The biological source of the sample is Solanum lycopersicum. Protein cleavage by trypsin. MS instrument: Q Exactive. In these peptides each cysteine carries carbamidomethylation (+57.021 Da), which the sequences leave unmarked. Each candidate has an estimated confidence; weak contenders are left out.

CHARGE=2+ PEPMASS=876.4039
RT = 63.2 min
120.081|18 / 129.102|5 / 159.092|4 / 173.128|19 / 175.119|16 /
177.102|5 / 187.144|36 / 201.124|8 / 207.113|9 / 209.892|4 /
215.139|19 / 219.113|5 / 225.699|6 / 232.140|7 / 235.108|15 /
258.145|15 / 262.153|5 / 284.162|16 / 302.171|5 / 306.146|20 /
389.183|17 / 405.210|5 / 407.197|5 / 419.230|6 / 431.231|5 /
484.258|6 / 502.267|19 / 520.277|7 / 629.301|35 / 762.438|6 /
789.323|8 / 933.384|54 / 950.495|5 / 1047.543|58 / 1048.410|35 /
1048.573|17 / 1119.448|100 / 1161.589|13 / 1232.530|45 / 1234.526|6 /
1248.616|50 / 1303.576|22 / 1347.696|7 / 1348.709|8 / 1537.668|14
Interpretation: TLSFAIADGSCPGNEGR
Confidence in the match: 99%
Elemental formula: C72H114N22O27S
Calculated mass: 1750.7944 Da
Error: -0.7 ppm
Backbone bonds with an ion: 11 of 16
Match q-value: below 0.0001
Measured neutral mass: 1750.793 Da
Residues whose order the peaks leave open: T1-L2, G9-S10, P12-E15
What each peak is:
Imm-F 120.081
internal LS-CO 173.128
y1 175.119
a2 187.144
internal LS 201.124
internal SF-CO 207.113
b2 215.139
internal FA 219.113
y2 232.140
internal SF 235.108
b3-H2O 284.162
b3 302.171
internal SFA 306.146
internal LSFA 419.230
b4-H2O 431.231
b5-H2O 502.267
b5 520.277
y6 629.301
y7 789.323
y9 933.384
y10 1048.410
y11 1119.448
y12 1232.530
y13 1303.576
y15 1537.668